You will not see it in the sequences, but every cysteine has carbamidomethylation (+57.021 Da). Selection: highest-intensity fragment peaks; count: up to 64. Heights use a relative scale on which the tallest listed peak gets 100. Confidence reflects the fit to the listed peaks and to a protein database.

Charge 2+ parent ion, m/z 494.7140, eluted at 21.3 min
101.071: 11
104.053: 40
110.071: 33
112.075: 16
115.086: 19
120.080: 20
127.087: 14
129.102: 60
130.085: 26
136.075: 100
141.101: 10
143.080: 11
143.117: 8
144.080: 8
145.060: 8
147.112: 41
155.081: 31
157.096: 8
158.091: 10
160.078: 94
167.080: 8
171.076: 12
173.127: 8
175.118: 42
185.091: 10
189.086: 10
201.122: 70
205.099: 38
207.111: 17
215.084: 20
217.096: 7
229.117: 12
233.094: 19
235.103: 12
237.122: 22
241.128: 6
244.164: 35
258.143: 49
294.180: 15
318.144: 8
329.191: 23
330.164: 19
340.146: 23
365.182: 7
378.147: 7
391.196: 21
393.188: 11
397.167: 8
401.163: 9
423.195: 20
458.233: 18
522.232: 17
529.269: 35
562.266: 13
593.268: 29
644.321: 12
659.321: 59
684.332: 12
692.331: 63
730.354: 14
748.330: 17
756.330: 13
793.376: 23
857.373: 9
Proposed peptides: {"MTYAEAM(ox)R": "99%"}
Modifications: oxidation on M7
Elemental formula: C40H65N11O14S2
Monoisotopic mass: 987.4154 Da
Explained intensity: 35%
Cleavages seen: 6 of 7
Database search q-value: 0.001
Precursor neutral mass: 987.413 Da
Fragment assignments: y1 +R = 175.118; y3 +AM(ox) = 393.188; y4 +E = 522.232; y5 +A = 593.268; y6 +Y = 756.330; y7 +T = 857.373; b2 +MT = 233.094; y1-NH3 = 158.091; y3-CH4SO = 329.191; y4-CH4SO = 458.233; y5-CH4SO = 529.269; y6-CH4SO = 692.331; y7-CH4SO = 793.376; b2-H2O = 215.084; b3-H2O = 378.147; a2 = 205.099; immonium M = 104.053; immonium Y = 136.075

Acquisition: Proteins were proteolysed with trypsin. MS instrument: Q Exactive | fragmentation: HCD.